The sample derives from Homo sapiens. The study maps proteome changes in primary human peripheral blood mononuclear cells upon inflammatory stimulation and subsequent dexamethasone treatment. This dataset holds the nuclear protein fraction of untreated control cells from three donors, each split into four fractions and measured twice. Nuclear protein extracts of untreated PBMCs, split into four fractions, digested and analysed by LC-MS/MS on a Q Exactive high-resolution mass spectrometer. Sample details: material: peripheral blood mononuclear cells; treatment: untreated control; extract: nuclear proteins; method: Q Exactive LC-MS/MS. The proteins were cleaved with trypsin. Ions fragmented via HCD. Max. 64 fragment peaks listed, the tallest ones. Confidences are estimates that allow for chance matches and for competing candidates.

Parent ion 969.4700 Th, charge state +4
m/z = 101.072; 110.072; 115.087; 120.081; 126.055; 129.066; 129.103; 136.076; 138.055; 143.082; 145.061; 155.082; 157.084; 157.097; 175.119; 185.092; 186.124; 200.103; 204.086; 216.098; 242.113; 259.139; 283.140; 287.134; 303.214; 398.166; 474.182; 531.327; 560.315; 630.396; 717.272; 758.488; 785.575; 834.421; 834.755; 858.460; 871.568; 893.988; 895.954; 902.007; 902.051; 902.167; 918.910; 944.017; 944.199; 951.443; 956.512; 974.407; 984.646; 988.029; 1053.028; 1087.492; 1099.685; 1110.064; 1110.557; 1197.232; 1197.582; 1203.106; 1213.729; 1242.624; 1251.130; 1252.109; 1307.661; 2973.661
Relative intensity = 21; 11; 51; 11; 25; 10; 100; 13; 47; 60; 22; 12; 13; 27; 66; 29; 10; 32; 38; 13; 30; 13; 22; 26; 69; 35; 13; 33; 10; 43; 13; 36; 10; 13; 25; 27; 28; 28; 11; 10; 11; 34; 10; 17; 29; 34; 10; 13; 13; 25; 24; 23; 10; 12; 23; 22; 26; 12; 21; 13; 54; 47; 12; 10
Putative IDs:
1. AAGSPSSSDQDEKLPGQDESTAGTSEQNDILKVVEKR selected as M+1 [0.90]
PTMs: none | Intensity explained: 57% | Backbone bonds with an ion: 16 of 36 | From protein: Protein PRRC2C (PRRC2C, Q9Y520) | Residues: 184-220 | Neutral mass: 3873.851 Da (M+1 peak) | Residues whose order the peaks leave open: P5-K13, P15-Q17, D18-E19, S20-T21, A22-Q27, D29-I30, V34-E35
Peak labels:
101.072: immonium Q
115.087: a2
129.066: int AG
143.082: b2
145.061: int GS
155.082: int PG
157.097: int SP-28
175.119: y1
185.092: int SP
200.103: b3
216.098: int AGS
242.113: int GSP
259.139: a4
283.140: int PGQ
287.134: b4
303.214: y2
398.166: int PGQD
474.182: int PSSSD
531.327: y4
630.396: y5
758.488: y6
834.421: y23^3
834.755: y23^3 M+1
871.568: y7
893.988: y16^2
988.029: y18^2
1099.685: y9
1110.064: y20^2
1110.557: y20^2 M+1
1213.729: y10
1242.624: y23-17^2
1251.130: y23^2
1307.661: y24^2